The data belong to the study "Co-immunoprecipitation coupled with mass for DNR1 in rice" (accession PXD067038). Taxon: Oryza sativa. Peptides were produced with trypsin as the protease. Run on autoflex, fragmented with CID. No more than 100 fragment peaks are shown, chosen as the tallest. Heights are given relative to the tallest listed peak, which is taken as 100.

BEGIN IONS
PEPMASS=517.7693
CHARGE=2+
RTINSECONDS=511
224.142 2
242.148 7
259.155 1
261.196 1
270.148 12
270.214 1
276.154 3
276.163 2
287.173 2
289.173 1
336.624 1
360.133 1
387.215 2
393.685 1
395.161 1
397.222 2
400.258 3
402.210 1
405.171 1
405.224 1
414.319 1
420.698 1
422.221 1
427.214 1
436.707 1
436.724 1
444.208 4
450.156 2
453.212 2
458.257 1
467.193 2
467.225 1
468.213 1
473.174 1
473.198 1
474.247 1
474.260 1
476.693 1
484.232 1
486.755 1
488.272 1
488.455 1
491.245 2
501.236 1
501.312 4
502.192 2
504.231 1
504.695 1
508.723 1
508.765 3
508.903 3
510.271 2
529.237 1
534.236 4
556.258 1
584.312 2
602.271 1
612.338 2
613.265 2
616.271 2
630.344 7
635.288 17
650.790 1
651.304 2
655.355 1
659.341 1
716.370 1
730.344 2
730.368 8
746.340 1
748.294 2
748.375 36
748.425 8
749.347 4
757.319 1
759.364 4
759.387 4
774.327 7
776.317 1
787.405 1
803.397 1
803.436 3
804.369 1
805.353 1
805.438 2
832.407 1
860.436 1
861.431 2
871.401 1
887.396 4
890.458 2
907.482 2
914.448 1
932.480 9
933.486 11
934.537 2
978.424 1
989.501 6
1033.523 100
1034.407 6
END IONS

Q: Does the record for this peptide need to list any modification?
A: Yes. Modification list: carbamidomethylation on K2.

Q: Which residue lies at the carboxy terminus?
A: Lysine, K.

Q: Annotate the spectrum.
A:
* 748.375 = y6
* 635.288 = y5
* 270.148 = b2-NH3
* 933.486 = y7
* 730.368 = y6-H2O
* 630.344 = b5
* 242.148 = b4-H2O^2
* 759.387 = b6
* 534.236 = y4
* 501.312 = b4
* 508.765 = precursor-H2O^2
* 400.258 = b3
* 276.154 = y2
* 612.338 = b5-H2O
* 287.173 = b2
* 871.401 = b7-NH3

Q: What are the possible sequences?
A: TK[+57.0215]LTEEEK
Confidence: fairly confident

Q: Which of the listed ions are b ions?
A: b2, b3, b4, b5 and b6.